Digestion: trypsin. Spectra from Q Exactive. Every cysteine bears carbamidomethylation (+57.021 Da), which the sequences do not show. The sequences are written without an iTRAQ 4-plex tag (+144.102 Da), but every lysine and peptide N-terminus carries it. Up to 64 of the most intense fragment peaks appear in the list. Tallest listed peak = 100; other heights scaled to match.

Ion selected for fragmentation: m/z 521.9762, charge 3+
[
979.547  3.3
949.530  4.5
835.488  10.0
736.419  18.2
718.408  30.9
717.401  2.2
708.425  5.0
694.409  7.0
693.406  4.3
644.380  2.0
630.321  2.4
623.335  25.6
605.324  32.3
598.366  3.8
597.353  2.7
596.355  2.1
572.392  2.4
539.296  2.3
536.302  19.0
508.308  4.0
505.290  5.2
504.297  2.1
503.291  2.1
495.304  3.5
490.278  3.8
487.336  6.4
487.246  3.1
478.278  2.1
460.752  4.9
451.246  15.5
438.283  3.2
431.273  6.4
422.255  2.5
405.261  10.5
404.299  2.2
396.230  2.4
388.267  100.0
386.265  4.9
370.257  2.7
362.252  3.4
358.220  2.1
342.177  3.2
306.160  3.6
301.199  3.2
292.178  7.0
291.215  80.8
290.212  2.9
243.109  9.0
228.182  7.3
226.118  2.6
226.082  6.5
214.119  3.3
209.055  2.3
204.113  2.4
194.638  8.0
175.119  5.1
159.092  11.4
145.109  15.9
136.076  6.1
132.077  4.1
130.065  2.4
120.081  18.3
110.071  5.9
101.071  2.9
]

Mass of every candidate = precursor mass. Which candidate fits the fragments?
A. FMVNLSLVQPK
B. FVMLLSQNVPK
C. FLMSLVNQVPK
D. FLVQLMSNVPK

C - FLMSLVNQVPK. A count of matched b and y ions gives 5 for A, 7 for B, 11 for C and 7 for D.

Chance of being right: 0.99
Ions assigned: 101.071 (Imm-Q), 120.081 (Imm-F), 145.109 (tag ion), 194.638 (y2++), 214.119 (int. VN), 243.109 (int. NQ), 291.215 (y1), 292.178 (b1), 342.177 (int. VNQ), 370.257 (y2-H2O), 388.267 (y2), 405.261 (b2), 487.336 (y3), 508.308 (a3), 536.302 (b3), 598.366 (y4-NH3), 605.324 (b4-H2O), 623.335 (b4), 708.425 (a5), 718.408 (b5-H2O), 736.419 (b5), 835.488 (b6), 949.530 (b7)